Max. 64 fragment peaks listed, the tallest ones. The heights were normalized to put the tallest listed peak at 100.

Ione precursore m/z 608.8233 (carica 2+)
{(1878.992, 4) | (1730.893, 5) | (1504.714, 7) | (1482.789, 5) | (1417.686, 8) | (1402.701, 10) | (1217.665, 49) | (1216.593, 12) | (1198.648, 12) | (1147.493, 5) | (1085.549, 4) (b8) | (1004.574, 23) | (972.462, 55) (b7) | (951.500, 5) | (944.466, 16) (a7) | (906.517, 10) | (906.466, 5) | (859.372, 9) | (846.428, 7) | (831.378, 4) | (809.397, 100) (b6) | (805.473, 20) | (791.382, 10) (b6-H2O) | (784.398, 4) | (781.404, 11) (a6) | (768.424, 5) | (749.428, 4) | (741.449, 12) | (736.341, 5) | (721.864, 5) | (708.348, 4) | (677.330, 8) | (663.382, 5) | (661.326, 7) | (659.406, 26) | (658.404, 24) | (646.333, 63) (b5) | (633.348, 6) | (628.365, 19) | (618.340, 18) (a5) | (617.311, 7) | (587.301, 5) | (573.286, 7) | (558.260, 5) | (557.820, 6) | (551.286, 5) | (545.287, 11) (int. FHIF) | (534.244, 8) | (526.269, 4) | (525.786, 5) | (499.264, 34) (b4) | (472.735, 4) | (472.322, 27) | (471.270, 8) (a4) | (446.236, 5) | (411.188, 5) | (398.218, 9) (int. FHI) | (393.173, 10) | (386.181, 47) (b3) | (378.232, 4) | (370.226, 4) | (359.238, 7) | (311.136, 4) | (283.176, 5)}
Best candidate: TFHIFYYLL (confidence 99%)
Mods: none
Calculated mass: 1215.6328 Da
Error: -0.6 ppm
Backbone bonds with an ion: 6 of 8
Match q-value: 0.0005
Precursor neutral mass: 1215.632 Da

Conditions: Sample: Mus musculus. Sample details: treatment: proximity-dependent biotinylation of Lima1 interactors; extract: anti-biotin antibody enrichment of biotinylated peptides. Proteins were proteolysed with trypsin. Mass spectrometer: timsTOF Pro. Fragment peaks have been charge-reduced to 1+ wherever their charge could be determined.